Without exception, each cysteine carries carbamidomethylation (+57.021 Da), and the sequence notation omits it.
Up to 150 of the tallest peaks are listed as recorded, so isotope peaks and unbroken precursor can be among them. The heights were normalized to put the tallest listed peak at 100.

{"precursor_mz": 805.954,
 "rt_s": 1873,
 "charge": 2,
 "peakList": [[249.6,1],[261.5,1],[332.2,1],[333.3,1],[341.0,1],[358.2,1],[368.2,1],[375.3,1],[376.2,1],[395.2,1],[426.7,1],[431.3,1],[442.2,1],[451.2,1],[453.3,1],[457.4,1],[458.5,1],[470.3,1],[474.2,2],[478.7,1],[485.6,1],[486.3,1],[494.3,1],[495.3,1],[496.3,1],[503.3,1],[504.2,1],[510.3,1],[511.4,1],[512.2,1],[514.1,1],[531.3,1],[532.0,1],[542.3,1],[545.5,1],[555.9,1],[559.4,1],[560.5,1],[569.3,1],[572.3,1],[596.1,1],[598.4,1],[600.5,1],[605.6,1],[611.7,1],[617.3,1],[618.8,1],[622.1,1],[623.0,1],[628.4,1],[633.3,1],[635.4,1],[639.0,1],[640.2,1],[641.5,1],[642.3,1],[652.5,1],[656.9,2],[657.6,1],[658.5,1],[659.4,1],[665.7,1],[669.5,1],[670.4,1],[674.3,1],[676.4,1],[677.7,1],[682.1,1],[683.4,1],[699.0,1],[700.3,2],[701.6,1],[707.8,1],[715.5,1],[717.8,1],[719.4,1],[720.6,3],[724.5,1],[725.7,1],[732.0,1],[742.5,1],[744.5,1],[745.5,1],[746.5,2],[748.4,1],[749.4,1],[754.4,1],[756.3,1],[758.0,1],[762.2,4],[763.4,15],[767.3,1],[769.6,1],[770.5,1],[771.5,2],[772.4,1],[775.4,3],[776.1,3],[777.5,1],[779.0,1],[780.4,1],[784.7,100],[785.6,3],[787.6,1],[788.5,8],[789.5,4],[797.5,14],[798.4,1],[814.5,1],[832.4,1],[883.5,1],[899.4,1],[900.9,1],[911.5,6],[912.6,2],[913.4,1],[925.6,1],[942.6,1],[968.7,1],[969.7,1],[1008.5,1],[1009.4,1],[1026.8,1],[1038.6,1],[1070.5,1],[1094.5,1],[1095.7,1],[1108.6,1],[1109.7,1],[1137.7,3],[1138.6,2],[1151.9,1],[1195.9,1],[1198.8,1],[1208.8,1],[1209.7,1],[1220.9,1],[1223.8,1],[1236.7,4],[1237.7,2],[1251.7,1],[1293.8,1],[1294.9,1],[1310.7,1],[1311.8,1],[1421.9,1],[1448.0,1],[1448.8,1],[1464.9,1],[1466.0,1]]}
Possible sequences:
1. LTRGLGAGANPEVGK(+43.01)K 35%
2. LTRGLGAGANPEVGKK(+43.01) 5%
3. anything else 60%
Annotation (top candidate):
700.3	y(6)
911.5	b(10)
1137.7	b(12)
1236.7	b(13)
912.6	b(10) iso1
1138.6	b(12) iso1
1237.7	b(13) iso1

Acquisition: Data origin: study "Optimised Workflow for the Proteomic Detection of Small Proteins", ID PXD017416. Derived from Bacillus subtilis subsp. subtilis str. 168. Sample details: strain: 168 trp+; material: cells; extract: Lys-C digest; method: LTQ Orbitrap Elite, CID. Ions fragmented via CID. Expect fragment mass errors of up to 0.5 m/z.